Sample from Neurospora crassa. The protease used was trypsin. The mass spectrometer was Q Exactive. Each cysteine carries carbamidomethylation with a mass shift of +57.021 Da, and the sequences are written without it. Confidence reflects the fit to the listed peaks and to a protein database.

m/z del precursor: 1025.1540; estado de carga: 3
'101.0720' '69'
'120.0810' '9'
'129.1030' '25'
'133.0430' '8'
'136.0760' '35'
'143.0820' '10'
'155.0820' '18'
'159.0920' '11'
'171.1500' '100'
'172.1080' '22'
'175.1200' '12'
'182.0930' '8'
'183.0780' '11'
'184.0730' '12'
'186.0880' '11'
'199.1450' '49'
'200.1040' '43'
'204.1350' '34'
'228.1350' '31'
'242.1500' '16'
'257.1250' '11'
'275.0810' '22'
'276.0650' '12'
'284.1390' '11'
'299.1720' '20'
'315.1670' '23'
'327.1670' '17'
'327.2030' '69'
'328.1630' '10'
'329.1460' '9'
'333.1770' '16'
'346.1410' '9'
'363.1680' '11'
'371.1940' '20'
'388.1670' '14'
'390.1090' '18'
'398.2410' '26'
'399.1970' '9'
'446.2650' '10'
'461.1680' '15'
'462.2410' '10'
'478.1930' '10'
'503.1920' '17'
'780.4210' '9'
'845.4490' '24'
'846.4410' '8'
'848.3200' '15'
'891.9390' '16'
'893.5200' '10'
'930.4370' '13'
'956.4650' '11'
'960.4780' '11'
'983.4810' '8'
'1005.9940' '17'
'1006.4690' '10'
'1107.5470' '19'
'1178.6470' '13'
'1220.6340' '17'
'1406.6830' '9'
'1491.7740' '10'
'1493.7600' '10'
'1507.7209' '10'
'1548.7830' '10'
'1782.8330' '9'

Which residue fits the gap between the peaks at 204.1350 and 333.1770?
Gap of 129.0420 observed, consistent with residue mass 129.0426 for glutamate (E).

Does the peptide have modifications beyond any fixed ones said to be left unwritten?
No reportable modification.

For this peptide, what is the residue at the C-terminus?
That is lysine (K).

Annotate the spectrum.
101.0720 (immonium Q), 120.0810 (immonium F), 129.1030 (y_1-H2O+), 133.0430 (immonium C(cam)), 136.0760 (immonium Y), 159.0920 (immonium W), 171.1500 (a_2+), 172.1080 (int(QA-CO)), 199.1450 (b_2+), 200.1040 (int(QA)), 204.1350 (y_2+), 228.1350 (int(VQ)), 275.0810 (int(CN)), 276.0650 (int(DC)), 299.1720 (int(VQA)), 315.1670 (y_3-H2O+), 327.2030 (b_3+), 333.1770 (y_3+), 363.1680 (int(QAY)), 388.1670 (int(CNL)), 390.1090 (int(DCN)), 398.2410 (b_4+), 446.2650 (y_4+), 478.1930 (int(QAYD)), 503.1920 (int(DCNL)), 845.4490 (y_7+), 891.9390 (y_15++), 956.4650 (y_16++), 960.4780 (y_8+), 1005.9940 (y_17++), 1107.5470 (y_9+), 1220.6340 (y_10+), 1493.7600 (y_12+)

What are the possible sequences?
1. VVQAYDCNLVESTTSWLFDRNEIEGK | 99%